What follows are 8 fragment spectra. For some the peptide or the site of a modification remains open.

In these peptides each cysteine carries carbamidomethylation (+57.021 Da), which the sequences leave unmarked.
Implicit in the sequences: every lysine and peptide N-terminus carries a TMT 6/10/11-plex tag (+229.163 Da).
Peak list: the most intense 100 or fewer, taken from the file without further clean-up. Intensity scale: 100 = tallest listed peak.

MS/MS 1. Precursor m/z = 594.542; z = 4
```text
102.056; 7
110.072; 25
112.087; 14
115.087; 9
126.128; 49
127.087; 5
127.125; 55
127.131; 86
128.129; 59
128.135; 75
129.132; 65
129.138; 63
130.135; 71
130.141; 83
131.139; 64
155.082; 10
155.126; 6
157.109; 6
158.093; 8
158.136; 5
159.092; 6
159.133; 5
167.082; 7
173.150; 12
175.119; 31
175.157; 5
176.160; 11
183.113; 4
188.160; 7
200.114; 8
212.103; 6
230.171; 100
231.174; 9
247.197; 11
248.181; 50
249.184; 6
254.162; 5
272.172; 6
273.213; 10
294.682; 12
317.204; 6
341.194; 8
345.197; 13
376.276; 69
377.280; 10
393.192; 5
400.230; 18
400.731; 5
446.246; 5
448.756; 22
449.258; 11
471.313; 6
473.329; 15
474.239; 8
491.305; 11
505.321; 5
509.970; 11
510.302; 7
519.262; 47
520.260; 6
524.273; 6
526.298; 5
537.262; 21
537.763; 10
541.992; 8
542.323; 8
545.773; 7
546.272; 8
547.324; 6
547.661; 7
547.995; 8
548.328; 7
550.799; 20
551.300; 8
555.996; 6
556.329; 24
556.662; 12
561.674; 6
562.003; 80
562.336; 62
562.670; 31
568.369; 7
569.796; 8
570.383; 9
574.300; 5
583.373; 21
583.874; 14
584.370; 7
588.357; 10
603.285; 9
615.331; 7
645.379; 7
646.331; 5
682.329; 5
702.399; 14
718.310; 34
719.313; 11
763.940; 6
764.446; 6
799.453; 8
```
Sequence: no peptide assigned

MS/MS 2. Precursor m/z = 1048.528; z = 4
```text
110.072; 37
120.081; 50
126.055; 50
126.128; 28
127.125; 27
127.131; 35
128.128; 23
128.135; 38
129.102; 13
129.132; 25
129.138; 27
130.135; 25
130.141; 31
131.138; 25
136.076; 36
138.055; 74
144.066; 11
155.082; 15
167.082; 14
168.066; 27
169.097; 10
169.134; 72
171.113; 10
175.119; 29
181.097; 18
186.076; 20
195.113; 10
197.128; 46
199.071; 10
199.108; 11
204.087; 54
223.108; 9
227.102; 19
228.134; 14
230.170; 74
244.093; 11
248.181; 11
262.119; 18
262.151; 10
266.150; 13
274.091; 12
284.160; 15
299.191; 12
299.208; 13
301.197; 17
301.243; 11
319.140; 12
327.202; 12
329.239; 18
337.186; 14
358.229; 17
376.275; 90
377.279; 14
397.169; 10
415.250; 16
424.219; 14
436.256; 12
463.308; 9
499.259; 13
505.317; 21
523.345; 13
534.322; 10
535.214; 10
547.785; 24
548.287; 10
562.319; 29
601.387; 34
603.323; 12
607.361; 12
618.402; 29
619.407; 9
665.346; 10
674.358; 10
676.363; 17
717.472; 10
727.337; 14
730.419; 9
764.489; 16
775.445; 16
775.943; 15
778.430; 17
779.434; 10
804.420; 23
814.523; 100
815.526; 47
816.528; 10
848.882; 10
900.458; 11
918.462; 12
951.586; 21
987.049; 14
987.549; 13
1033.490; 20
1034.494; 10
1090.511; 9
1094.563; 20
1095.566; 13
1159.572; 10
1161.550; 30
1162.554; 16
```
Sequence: no reliable match

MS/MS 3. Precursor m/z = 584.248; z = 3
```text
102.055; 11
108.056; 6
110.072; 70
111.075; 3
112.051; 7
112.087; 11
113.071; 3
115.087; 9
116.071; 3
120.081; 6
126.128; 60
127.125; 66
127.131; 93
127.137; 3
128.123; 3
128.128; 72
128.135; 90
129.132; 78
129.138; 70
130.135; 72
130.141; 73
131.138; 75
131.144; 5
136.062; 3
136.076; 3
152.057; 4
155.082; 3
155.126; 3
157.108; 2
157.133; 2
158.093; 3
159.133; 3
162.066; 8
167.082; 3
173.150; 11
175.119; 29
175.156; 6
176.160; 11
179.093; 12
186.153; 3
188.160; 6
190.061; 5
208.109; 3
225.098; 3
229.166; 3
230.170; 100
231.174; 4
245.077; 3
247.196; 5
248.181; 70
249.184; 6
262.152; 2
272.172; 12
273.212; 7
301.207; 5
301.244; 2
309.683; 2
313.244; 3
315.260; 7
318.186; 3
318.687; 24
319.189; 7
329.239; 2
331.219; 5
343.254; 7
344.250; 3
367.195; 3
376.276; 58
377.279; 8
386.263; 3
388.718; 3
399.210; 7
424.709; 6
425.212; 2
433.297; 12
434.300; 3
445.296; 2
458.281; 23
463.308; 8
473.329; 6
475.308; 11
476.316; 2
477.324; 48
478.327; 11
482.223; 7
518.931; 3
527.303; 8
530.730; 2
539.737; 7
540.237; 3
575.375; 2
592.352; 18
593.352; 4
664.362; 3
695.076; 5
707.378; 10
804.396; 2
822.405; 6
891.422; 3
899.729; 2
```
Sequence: LDS[+79.9663]HS[+79.9663]DDDTK (0.99)
Matched intensity: 72% | Residues the ladder does not order: S3-S5
Identified fragments:
110.072 imm(H)
111.075 imm(H) isotope
126.128 reporter ion
127.125 reporter ion
127.131 reporter ion
127.137 reporter ion
128.123 reporter ion
128.128 reporter ion
128.135 reporter ion
129.132 reporter ion
129.138 reporter ion
130.135 reporter ion
130.141 reporter ion
131.138 reporter ion
131.144 reporter ion
230.170 whole tag
231.174 whole tag isotope
315.260 a1
343.254 b1
376.276 y1
377.279 y1 isotope
458.281 b2
477.324 y2
478.327 y2 isotope
527.303 b3-H3PO4
592.352 y3
593.352 y3 isotope
664.362 b4-H3PO4
707.378 y4
804.396 y5-H2O
822.405 y5
891.422 y6-H3PO4

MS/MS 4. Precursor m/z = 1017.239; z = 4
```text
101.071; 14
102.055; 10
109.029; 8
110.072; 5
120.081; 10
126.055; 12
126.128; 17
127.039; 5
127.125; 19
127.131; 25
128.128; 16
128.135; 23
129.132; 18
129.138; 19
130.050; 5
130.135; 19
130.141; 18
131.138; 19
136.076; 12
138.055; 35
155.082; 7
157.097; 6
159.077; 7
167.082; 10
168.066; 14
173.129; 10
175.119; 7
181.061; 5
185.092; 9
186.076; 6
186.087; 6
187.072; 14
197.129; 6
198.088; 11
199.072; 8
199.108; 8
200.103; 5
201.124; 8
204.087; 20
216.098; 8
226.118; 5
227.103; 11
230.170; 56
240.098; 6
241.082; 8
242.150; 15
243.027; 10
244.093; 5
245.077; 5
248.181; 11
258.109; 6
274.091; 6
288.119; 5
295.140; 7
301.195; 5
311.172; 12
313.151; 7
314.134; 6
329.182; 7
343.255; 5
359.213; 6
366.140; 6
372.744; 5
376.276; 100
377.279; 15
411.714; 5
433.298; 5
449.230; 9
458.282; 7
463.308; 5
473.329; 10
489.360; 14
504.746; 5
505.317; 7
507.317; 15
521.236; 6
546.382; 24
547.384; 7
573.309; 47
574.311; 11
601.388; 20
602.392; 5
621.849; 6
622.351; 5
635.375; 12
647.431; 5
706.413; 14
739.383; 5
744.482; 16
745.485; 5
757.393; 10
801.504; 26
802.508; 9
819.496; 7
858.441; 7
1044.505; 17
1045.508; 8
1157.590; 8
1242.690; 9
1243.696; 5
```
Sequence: not identified

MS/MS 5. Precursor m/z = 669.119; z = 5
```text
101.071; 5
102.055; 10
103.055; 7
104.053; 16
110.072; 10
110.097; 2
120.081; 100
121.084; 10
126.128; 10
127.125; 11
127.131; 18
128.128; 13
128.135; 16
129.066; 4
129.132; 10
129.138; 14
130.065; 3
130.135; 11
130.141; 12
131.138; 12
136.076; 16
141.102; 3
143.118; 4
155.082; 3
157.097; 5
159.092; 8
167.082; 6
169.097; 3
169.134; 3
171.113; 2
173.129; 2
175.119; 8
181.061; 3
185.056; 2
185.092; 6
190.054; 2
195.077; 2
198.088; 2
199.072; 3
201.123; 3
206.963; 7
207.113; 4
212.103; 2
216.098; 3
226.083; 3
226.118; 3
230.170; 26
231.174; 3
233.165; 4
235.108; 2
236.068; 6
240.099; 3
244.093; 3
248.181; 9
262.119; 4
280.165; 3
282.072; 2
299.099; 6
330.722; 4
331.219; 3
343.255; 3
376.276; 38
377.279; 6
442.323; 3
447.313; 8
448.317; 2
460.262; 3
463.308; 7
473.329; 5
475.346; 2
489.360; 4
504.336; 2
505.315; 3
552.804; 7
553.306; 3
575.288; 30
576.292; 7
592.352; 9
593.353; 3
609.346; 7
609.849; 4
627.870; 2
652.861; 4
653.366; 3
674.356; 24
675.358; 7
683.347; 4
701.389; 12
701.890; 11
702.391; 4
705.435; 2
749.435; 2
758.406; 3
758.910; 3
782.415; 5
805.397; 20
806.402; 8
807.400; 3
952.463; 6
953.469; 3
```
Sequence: unknown

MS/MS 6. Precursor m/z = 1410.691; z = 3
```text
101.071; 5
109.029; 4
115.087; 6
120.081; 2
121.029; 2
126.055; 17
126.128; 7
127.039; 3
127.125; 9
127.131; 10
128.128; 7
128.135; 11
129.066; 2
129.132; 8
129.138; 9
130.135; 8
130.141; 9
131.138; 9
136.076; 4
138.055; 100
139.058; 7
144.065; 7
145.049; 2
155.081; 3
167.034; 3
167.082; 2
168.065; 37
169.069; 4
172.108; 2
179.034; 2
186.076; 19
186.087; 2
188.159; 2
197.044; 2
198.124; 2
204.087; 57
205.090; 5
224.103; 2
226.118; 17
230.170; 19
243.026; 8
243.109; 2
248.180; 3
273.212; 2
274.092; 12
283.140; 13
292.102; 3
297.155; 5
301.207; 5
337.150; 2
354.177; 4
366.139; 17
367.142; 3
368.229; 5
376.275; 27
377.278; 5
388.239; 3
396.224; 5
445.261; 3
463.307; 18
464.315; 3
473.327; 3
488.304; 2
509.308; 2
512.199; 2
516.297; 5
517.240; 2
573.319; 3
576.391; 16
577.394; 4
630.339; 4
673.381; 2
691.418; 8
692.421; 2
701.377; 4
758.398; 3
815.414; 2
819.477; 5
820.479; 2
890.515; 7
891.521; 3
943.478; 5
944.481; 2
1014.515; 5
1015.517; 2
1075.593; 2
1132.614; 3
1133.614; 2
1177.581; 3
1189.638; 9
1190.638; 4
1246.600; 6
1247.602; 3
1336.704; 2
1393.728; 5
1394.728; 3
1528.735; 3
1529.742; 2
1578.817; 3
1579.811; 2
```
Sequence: none found

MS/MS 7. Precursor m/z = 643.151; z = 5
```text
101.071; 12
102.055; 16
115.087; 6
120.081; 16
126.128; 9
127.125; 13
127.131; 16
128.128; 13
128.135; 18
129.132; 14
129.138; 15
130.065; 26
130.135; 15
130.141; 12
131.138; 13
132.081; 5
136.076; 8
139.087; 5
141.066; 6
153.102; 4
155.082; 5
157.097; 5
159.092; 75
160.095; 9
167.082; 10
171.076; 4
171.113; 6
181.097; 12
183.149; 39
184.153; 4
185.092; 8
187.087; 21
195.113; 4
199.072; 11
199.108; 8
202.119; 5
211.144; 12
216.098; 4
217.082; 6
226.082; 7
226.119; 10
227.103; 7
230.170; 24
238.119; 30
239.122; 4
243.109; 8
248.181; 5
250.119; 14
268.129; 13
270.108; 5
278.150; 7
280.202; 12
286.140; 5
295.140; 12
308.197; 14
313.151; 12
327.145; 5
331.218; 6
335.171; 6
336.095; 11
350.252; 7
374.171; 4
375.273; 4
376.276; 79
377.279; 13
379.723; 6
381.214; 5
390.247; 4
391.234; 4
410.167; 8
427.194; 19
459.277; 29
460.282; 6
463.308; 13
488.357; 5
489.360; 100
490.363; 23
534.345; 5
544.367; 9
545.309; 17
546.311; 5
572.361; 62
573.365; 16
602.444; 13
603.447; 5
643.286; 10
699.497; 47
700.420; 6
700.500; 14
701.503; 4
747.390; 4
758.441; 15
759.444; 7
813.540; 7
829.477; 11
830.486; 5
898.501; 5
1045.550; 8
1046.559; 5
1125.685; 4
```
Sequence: unassigned

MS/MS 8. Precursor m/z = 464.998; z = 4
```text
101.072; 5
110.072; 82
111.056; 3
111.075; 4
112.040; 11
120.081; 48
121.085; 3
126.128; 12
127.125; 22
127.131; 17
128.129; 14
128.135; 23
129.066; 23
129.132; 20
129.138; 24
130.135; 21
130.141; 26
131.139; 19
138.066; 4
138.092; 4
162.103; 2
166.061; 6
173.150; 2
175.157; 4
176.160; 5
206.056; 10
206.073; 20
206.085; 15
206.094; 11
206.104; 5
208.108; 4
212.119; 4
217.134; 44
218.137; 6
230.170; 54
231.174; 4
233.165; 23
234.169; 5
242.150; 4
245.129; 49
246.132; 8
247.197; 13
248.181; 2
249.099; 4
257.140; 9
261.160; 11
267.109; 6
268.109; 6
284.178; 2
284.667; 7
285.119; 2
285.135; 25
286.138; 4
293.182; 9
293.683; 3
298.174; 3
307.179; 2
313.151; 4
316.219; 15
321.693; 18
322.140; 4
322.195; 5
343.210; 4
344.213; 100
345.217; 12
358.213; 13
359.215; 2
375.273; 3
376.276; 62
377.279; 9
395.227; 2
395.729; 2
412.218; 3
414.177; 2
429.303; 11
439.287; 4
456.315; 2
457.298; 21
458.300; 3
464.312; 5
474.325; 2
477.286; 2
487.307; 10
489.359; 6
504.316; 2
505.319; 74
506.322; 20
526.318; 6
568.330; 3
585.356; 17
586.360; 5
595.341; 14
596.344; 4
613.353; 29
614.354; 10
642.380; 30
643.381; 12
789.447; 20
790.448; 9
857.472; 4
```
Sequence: NLSS[+79.9663]PFIFHEK (0.50); else NLS[+79.9663]SPFIFHEK (0.45)
Identified fragments, taking the likeliest candidate:
110.072 imm(H)
111.075 imm(H) isotope
120.081 imm(F)
121.085 imm(F) isotope
126.128 reporter ion
127.125 reporter ion
127.131 reporter ion
128.129 reporter ion
128.135 reporter ion
129.132 reporter ion
129.138 reporter ion
130.135 reporter ion
130.141 reporter ion
131.139 reporter ion
217.134 int. PF-CO
218.137 int. PF-CO isotope
230.170 whole tag
231.174 whole tag isotope
233.165 int. FI-CO
234.169 int. FI-CO isotope
245.129 int. PF
246.132 int. PF isotope
249.099 int. HE-H2O
257.140 int. FH-CO
261.160 int. FI
267.109 int. HE
285.135 int. FH
286.138 int. FH isotope
316.219 a1
321.693 y3 2+
322.195 y3 2+ isotope
344.213 b1
345.217 b1 isotope
358.213 int. PFI
359.215 int. PFI isotope
376.276 y1
377.279 y1 isotope
395.227 y4 2+
395.729 y4 2+ isotope
414.177 int. FHE
429.303 a2
439.287 b2-H2O
457.298 b2
458.300 b2 isotope
487.307 y2-H2O
505.319 y2
506.322 y2 isotope
526.318 b3-H2O
613.353 b4-H3PO4
614.354 b4-H3PO4 isotope
642.380 y3
643.381 y3 isotope
789.447 y4
790.448 y4 isotope
857.472 b6-H3PO4

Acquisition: The sample analysed here came from Homo sapiens. The measurements were made on Q Exactive.